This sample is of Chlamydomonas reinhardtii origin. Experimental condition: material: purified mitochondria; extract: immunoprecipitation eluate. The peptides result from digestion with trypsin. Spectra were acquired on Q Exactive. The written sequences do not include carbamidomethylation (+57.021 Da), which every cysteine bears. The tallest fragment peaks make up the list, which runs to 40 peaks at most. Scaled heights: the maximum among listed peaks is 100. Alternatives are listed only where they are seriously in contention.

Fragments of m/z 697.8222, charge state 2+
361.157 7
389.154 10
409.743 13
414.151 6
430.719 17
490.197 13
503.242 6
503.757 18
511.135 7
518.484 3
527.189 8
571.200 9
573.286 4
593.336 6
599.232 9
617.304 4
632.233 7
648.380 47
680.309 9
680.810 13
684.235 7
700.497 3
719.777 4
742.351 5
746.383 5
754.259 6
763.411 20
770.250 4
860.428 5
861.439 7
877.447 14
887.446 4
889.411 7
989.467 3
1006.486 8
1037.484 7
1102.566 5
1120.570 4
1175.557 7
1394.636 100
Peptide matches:
1. SDWENDPTFKR | good
Calculated mass: 1393.6262 Da; Mass error: +2.6 ppm; Bond coverage: 4 of 10; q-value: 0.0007; Measured neutral mass: 1393.630 Da
Interpreted peaks: {"361.157": "a3", "430.719": "y7-NH3^2", "503.757": "y8^2", "632.233": "b5", "648.380": "y5", "746.383": "y6-NH3", "763.411": "y6", "860.428": "y7-NH3", "877.447": "y7", "989.467": "y8-NH3", "1006.486": "y8", "1175.557": "y9-NH3", "1394.636": "precursor"}